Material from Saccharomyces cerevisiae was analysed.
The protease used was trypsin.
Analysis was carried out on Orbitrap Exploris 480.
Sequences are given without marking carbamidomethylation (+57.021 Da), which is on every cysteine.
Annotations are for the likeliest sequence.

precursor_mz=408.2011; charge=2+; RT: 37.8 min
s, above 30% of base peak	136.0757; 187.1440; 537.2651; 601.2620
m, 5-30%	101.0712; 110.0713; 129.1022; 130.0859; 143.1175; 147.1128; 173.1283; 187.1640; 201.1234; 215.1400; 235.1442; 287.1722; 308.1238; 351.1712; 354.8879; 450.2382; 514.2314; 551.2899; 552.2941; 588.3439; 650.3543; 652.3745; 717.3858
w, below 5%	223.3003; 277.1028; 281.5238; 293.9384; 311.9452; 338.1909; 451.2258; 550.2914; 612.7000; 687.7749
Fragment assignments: 129.10 y1-H2O, 130.09 y1-NH3, 136.08 immonium Y, 147.11 y1, 173.13 internal-LS-CO, 187.14 a2, 201.12 internal-LS, 215.14 b2, 287.17 y3-CH4SO, 308.12 internal-SYG, 351.17 y3, 450.24 y4-CH4SO, 514.23 y4, 537.27 y5-CH4SO, 601.26 y5, 650.35 y6-CH4SO
Likeliest peptide: TLSYGM(ox)K 95%
Molecular formula: C35H58N8O12S | Calculated mass: 814.3895 Da | Error: -2.3 ppm | Matched intensity: 72% | Bond coverage: 4 of 6 | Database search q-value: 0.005 | Stretches of unproven order: T1-L2, G5-M6